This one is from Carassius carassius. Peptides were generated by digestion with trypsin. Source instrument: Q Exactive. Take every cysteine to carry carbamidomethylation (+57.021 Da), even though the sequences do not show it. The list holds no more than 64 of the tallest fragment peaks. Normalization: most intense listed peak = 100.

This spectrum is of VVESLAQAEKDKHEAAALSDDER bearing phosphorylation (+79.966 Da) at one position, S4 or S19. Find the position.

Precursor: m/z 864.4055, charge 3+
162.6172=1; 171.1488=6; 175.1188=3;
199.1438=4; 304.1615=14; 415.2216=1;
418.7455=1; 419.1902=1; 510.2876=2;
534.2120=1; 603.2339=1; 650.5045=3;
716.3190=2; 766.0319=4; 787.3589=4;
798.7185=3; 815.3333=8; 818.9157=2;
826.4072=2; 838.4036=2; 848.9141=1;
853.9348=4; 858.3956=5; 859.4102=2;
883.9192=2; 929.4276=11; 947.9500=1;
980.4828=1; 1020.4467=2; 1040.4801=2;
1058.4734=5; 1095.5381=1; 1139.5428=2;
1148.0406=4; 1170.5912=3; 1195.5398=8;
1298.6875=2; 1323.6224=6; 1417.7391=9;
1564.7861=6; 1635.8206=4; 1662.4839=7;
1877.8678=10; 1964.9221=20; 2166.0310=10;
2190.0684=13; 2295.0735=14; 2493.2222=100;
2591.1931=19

Ion evidence (b16²⁺ at 853.9348, b14 at 1564.7861 and b15 at 1635.8206) fits S19, not S4. The modification is on S19: VVESLAQAEKDKHEAAALS[Phospho]DDER.

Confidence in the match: almost certain
Annotation: a2 = 171.1488; y1 = 175.1188; b2 = 199.1438; y2 = 304.1615; b4 = 415.2216; y3 = 419.1902; b5-H2O = 510.2876; y4 = 534.2120; y5-H3PO4 = 603.2339; y6-H3PO4 = 716.3190; y7-H3PO4 = 787.3589; b16²⁺ = 853.9348; prec-H2O³⁺ = 858.3956; y16-H3PO4²⁺ = 883.9192; y9-H3PO4 = 929.4276; y17-H3PO4²⁺ = 947.9500; y10-H3PO4 = 1058.4734; b21-H3PO4²⁺ = 1095.5381; y21-H3PO4²⁺ = 1148.0406; b11 = 1170.5912; y11-H3PO4 = 1195.5398; b12 = 1298.6875; y12-H3PO4 = 1323.6224; b13-H2O = 1417.7391; b14 = 1564.7861; b15 = 1635.8206; y20-H3PO4 = 2166.0310; b21-H3PO4 = 2190.0684; y21-H3PO4 = 2295.0735; prec = 2591.1931